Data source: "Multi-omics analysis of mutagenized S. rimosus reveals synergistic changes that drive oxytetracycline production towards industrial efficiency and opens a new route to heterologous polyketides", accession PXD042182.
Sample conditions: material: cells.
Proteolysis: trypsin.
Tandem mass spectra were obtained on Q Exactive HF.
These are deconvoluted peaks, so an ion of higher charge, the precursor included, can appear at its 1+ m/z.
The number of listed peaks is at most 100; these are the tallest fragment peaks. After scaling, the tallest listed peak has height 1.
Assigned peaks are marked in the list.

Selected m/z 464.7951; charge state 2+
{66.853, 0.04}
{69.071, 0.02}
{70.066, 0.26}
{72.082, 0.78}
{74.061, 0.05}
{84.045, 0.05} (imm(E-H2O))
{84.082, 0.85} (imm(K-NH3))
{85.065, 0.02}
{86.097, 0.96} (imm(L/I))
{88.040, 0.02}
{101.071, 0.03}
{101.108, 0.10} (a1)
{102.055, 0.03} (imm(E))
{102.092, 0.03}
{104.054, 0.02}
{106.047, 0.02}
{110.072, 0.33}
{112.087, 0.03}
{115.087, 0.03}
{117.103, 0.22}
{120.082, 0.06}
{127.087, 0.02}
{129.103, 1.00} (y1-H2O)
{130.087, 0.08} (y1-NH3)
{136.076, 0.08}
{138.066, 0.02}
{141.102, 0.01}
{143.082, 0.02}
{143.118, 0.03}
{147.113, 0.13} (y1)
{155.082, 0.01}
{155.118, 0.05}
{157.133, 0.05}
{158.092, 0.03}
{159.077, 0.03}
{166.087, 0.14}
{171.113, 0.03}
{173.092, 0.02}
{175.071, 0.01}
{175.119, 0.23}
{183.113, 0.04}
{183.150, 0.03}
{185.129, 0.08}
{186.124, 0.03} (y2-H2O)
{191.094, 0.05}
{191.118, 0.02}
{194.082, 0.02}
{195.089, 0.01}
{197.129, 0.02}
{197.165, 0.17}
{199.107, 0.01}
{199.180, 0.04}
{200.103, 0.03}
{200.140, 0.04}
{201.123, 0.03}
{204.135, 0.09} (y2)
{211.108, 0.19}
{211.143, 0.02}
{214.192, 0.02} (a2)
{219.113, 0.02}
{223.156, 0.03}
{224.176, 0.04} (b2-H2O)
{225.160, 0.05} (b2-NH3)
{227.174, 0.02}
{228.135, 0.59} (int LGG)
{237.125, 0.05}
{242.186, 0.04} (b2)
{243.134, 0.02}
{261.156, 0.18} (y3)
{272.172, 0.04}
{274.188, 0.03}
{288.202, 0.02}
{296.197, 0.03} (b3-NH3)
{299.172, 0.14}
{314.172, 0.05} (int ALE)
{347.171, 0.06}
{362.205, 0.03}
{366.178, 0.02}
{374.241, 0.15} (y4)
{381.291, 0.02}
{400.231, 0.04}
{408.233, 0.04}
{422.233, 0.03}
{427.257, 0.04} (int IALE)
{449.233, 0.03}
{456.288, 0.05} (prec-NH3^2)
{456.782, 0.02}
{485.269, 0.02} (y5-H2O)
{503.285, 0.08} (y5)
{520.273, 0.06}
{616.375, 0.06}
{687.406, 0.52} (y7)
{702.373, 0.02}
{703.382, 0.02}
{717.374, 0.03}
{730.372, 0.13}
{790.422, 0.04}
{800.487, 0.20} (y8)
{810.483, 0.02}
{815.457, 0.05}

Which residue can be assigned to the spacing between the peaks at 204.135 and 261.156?
gap=57.021; residue=glycine (G); residue mass=57.021

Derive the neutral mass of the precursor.
It comes to 927.576 Da, via (m/z − 1.00728) × 2.

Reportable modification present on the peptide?
No, none to report.

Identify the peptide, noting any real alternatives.
KIALELGGK
How sure: 99%

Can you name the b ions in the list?
b2.

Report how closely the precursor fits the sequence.
From the calculated m/z, 464.7949, an error of +0.4 ppm follows.